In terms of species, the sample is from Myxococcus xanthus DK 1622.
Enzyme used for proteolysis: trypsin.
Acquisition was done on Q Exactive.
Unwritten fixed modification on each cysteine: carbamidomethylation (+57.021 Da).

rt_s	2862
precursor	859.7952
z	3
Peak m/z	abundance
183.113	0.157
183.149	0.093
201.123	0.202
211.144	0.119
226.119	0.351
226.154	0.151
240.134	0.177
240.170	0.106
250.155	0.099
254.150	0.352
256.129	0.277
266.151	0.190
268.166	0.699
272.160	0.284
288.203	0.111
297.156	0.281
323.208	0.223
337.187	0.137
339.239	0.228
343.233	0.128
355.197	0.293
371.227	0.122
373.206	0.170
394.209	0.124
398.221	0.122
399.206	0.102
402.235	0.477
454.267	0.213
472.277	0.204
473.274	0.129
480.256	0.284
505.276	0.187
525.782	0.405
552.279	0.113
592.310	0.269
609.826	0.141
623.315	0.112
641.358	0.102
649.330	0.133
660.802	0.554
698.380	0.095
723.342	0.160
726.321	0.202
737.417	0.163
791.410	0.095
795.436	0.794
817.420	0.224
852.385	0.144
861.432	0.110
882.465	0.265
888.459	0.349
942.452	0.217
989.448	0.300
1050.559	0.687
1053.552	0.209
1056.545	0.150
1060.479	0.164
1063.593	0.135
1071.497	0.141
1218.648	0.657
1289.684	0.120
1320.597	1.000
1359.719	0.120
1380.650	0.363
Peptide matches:
- VTAVTPPAPAASPQAPAPASPGPAAPSAK	0.99
Mods: none
Chemical formula: C115H185N31O36
Calculated monoisotopic mass: 2576.3599 Da
Share of listed intensity explained: 53%
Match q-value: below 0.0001
Measured neutral mass: 2576.364 Da
Residues whose order the peaks leave open: V1-T2, P6-A8, P9-Q14, P16-A17, P18-A19, P23-A24, P26-K29
Peaks accounted for:
mz,ion
183.11,b2-H2O+
201.12,b2+
226.12,internal GPA
240.13,internal APA
254.15,b3-H2O+
256.13,internal ASP
266.15,internal PPA
272.16,b3+
297.16,internal PQA
337.19,internal PAPA
343.23,a4+
371.23,b4+
373.21,internal TAVT
394.21,internal PQAP
398.22,y9++
402.24,y4+
454.27,b5-H2O+
472.28,b5+
473.27,y5+
505.28,internal PPAPAA
525.78,y12++
552.28,internal PAASPQ
609.83,y14++
641.36,y7+
698.38,y8+
737.42,b8+
795.44,y9+
882.47,y10+
1050.56,y12+
1053.55,y24++
1218.65,y14+
1289.68,y15+
1359.72,b15+